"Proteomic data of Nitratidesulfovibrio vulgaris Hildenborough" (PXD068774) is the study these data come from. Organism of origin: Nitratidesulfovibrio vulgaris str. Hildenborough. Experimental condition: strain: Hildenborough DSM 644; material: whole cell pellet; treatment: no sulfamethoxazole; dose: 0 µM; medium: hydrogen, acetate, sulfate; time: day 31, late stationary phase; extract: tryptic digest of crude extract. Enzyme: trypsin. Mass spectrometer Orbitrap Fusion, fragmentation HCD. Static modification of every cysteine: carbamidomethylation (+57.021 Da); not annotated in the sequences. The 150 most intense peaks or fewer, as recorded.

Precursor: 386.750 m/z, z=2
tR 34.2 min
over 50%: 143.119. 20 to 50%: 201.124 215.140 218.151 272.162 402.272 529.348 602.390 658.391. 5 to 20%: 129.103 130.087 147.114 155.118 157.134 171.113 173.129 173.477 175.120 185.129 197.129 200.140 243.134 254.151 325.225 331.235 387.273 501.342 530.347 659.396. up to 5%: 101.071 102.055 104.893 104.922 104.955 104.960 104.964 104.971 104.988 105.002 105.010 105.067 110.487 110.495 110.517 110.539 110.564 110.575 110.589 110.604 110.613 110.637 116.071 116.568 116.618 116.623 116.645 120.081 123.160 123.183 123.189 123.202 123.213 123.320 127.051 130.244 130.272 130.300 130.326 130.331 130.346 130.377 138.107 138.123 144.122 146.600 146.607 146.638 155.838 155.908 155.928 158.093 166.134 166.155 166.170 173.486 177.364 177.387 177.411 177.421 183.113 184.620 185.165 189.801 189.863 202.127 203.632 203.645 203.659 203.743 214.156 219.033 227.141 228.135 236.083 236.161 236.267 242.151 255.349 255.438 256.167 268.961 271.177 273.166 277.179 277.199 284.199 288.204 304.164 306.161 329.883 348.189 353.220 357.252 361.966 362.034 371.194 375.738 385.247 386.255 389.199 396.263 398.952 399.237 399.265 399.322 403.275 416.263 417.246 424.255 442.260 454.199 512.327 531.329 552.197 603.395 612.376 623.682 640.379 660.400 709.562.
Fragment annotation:
129.103,y1-H2O
130.087,y1-NH3
143.119,a2
144.122,a2 13C
147.114,y1
157.134,AI-CO internal
171.113,b2
185.129,AI internal
197.129,LT-H2O internal
200.140,y2-H2O
201.124,y2-NH3
202.127,y2-NH3 13C
215.140,LT internal
218.151,y2
254.151,b3-H2O
256.167,AIA internal
272.162,b3
273.166,b3 13C
284.199,VAI internal
331.235,y3
353.220,b4-H2O
385.247,LTVA internal
402.272,y4
403.275,y4 13C
424.255,b5-H2O
501.342,y5
602.390,y6
603.395,y6 13C
Sequence: GLTVAIAK - firm
Formula: C35H65N9O10 | Monoisotopic mass: 771.4854 Da | Cleavages seen: 6 of 7 | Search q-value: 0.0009 | Residues the ladder does not order: G1-L2